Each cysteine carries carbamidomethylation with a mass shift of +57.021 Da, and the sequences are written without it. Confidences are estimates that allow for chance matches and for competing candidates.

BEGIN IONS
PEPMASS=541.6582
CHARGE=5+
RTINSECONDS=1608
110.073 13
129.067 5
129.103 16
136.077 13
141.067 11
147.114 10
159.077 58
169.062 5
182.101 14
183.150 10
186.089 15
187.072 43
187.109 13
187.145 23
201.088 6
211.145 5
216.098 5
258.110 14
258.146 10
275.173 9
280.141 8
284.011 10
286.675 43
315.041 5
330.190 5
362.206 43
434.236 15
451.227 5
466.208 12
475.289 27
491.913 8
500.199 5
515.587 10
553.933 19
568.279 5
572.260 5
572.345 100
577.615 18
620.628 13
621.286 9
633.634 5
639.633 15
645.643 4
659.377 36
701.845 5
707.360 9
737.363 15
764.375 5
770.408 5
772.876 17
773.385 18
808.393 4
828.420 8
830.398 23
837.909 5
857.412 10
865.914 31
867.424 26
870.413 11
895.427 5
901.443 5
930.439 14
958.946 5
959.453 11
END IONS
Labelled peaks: y1 147.114 | y2 275.173 | y3 362.206 | y4 475.289 | y5 572.345 | y5 2+ 286.675 | y6 659.377 | y6 2+ 330.190 | b2 187.072 | b3 258.110 | b5 466.208 | b7 707.360 | b8 808.393 | b9 895.427 | b15 2+ 772.876 | b15 3+ 515.587 | b16 2+ 830.398 | b16 3+ 553.933 | b17 2+ 865.914 | b17 3+ 577.615 | b18 2+ 930.439 | b18 3+ 620.628 | b19 2+ 958.946 | b19 3+ 639.633 | y1-H2O 129.103 | y2-NH3 258.146 | y7-NH3 770.408 | b2-H2O 169.062 | b15-NH3 2+ 764.375 | b17-NH3 2+ 857.412 | a2 159.077 | int PL-CO 183.150 | int GQ 186.089 | int AE 201.088 | int PL 211.145 | int QS 216.098 | int AAH 280.141 | int PSAED 500.199 | H immonium 110.073 | b19 2+ M+1 959.453
Hits:
1. DAAAHLQTSHKPSAEDAEGQSPLSQK as its M+1 isotope (60%)
2. DAAAHLQTSHKPSAEDAEGQ[+0.9840]SPLSQK (30%)
Protein match: Nuclear receptor-binding factor 2 (NRBF2, Q96F24)
Organism: Homo sapiens
Neutral mass: 2703.255 Da (M+1 peak)

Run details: The sample originates from Homo sapiens. The protein sample was treated with trypsin for digestion. MS/MS fragmentation: HCD.